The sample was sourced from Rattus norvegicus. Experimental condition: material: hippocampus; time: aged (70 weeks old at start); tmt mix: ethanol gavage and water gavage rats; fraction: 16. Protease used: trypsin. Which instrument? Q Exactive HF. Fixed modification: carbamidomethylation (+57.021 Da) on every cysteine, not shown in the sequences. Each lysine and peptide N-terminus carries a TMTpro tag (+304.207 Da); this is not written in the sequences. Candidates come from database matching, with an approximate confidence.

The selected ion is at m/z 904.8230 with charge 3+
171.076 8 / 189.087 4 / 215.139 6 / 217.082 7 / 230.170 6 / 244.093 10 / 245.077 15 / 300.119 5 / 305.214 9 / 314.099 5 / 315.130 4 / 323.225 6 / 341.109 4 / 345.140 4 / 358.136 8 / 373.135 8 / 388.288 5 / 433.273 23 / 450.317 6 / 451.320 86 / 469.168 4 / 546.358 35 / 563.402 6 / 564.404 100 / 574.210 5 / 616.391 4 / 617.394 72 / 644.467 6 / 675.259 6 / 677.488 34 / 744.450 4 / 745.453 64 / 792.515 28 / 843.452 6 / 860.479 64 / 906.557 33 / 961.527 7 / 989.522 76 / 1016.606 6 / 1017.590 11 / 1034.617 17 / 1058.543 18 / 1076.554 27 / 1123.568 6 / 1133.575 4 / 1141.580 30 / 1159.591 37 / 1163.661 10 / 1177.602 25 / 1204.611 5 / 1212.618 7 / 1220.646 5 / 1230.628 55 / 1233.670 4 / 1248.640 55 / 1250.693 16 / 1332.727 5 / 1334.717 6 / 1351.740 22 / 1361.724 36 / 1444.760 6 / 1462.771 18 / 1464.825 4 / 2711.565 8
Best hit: QLAQDESTAITSEQNDILK (prob. 0.99)
Mods: only the fixed ones; Elemental formula: C103[13C]14H196N26[15N]4O42; Calculated mass: 2711.4474 Da; Mass error: -0.1 ppm; Intensity explained: 89%; Observed mass: 2711.447 Da; Residues whose order the peaks leave open: none
Peak labels:
* 171.076 = internal ST-H2O
* 189.087 = internal ST
* 215.139 = internal IT
* 217.082 = internal ES
* 244.093 = internal QD
* 245.077 = internal DE
* 305.214 = whole tag
* 315.130 = internal AQD
* 345.140 = internal SEQ
* 358.136 = internal QND
* 373.135 = internal QDE
* 433.273 = b1
* 451.320 = y1
* 546.358 = b2
* 564.404 = y2
* 617.394 = b3
* 677.488 = y3
* 745.453 = b4
* 792.515 = y4
* 843.452 = b5-NH3
* 860.479 = b5
* 906.557 = y5
* 961.527 = a6
* 989.522 = b6
* 1016.606 = y6-H2O
* 1017.590 = y6-NH3
* 1034.617 = y6
* 1058.543 = b7-H2O
* 1076.554 = b7
* 1159.591 = b8-H2O
* 1163.661 = y7
* 1177.602 = b8
* 1220.646 = a9
* 1230.628 = b9-H2O
* 1233.670 = y8-NH3
* 1248.640 = b9
* 1250.693 = y8
* 1334.717 = y9-NH3
* 1351.740 = y9
* 1361.724 = b10
* 1444.760 = b11-H2O
* 1462.771 = b11
* 1464.825 = y10